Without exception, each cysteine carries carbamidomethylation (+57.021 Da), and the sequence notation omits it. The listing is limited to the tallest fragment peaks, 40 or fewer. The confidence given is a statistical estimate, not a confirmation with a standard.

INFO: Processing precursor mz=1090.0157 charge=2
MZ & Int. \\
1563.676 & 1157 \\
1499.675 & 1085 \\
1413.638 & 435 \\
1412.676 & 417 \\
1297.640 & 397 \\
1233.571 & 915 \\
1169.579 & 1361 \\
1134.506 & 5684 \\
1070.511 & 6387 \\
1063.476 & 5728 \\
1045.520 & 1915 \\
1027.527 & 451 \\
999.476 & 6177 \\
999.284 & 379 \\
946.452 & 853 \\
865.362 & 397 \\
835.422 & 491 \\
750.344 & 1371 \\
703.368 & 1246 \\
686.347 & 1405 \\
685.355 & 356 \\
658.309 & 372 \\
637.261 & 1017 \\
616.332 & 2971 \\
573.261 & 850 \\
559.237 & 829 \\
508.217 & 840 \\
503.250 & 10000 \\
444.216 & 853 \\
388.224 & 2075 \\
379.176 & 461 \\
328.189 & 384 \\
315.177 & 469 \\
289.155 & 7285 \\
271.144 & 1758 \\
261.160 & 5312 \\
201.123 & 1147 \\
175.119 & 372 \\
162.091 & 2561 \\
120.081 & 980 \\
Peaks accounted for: 175.119 -> y1, 379.176 -> y3, 508.217 -> y4, 637.261 -> y5, 750.344 -> y6, 865.362 -> y7, 1063.476 -> y9, 1134.506 -> y10, 1233.571 -> y11, 1563.676 -> y14, 289.155 -> b2, 388.224 -> b3, 503.250 -> b4, 616.332 -> b5, 703.368 -> b6, 946.452 -> b8, 1045.520 -> b9, 315.177 -> y3-CH4SO, 444.216 -> y4-CH4SO, 573.261 -> y5-CH4SO, 686.347 -> y6-CH4SO, 999.476 -> y9-CH4SO, 1070.511 -> y10-CH4SO, 559.237 -> y10-NH3²⁺, 1169.579 -> y11-CH4SO, 271.144 -> b2-H2O, 685.355 -> b6-H2O, 1297.640 -> b12-NH3, 1412.676 -> b13-NH3, 162.091 -> a1, 261.160 -> a2, 201.123 -> int(LS), 328.189 -> int(VDL), 120.081 -> imm(F)
Best hit: [Acetyl]-FVVDLSDQVAPTDIEEGM[Oxidation]R (confidence 90%)
PTMs: acetylation on the N-terminus and oxidation on M18
Calculated mass: 2178.0151 Da
Error: +0.8 ppm
Residues whose order the peaks leave open: F1-V2, D7-Q8, P11-T12, G17-M18

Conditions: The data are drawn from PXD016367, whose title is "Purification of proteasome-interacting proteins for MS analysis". Species sampled: Homo sapiens. Conditions of this sample: strain: HCT116; material: cells; genotype: PSMD6-EGFP-3xFLAG knock-in (homozygous); treatment: formaldehyde cross-linking 0.2%; extract: anti-FLAG pull-down, FLAG peptide elution. enzyme=trypsin. Data were collected with HCD fragmentation on Q Exactive.